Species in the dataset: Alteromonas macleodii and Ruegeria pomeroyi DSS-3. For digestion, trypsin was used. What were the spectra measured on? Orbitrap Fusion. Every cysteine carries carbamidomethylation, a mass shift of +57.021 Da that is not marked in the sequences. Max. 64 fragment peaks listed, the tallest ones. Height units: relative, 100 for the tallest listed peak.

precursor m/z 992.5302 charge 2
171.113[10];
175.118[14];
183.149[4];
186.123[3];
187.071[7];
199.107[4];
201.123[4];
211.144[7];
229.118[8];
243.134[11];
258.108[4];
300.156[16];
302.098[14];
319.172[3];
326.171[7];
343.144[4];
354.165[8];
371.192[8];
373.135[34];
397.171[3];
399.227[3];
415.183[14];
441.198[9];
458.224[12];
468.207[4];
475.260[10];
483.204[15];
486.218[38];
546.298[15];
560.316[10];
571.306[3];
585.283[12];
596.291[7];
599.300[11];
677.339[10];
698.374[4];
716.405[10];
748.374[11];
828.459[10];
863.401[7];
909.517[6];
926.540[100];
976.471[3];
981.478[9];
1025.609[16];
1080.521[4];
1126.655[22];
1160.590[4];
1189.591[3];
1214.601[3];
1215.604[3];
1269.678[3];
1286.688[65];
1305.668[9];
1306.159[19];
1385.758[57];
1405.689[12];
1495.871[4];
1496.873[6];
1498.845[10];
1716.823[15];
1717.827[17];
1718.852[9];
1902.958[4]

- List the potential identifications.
  1) IDADAIVCTVPLGVLQSGR | 0.99

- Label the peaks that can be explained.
  171.11 int LG
175.12 y1
183.15 int PL-CO
187.07 int DA
201.12 a2
211.14 int PL
229.12 b2
258.11 int ADA
300.16 b3
302.10 int DAD
319.17 y3
371.19 int ADAI
373.14 int DADA
397.17 b4-H2O
399.23 int DAIV
415.18 b4
458.22 a5
468.21 b5-H2O
486.22 b5
560.32 y5
571.31 a6
599.30 b6
698.37 b7
716.41 y7
909.52 y9-NH3
926.54 y9
1025.61 y10
1126.66 y11
1286.69 y12
1385.76 y13
1498.85 y14

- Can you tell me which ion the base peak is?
  The annotation at m/z 926.540 is y9, which stands for the last 9 residues (PLGVLQSGR), charge 1+.